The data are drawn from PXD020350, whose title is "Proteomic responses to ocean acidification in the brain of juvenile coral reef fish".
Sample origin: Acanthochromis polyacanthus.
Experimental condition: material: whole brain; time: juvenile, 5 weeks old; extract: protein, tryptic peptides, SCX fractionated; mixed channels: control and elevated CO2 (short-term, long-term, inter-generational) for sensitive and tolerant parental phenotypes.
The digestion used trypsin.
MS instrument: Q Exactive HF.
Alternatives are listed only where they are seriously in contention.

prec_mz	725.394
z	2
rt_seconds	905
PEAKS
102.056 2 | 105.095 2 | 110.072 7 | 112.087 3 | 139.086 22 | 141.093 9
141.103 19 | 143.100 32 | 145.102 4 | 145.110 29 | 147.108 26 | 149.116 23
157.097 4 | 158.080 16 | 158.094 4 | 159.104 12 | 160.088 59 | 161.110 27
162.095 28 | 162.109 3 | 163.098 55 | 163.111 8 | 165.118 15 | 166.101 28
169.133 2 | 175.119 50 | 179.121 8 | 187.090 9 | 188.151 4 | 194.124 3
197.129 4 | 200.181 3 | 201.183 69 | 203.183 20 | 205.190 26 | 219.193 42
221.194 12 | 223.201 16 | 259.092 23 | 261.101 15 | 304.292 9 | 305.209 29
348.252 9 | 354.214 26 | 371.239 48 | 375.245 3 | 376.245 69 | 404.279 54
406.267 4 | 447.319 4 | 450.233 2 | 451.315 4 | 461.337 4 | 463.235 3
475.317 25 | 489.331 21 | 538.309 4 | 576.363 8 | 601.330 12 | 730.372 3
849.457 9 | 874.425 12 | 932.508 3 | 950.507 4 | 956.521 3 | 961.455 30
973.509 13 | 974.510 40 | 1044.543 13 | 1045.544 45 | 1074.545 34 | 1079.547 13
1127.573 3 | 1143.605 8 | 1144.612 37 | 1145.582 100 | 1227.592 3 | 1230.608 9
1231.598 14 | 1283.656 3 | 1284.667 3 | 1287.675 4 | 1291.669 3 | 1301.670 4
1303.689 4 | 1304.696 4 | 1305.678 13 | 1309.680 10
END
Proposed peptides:
- (+304.21)-ALSGSETEPVR: near certain
Mods: an iTRAQ 8-plex tag on the N-terminus | Molecular formula: C54[13C]7H104N17[15N]O22 | Explained intensity: 26% | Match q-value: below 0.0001 | Protein's organism: Acanthochromis polyacanthus | Neutral mass: 1448.773 Da | Order taken from the database: G4-S5, P9-V10
Fragment assignments:
b(1)	376.25
y(1)	175.12
y(3)	371.24
y(10)	1074.55
y(9)	961.46
intact tag	305.21
y(3)-17	354.21
b(2)	489.33
b(8)	1079.55
y(5)	601.33
y(8)	874.43
b(6)	849.46
a(1)	348.25
b(3)	576.36
a(2)	461.34
b(7)	950.51
y(1)-17	158.09
R-17 immonium	112.09
y(6)	730.37
E immonium	102.06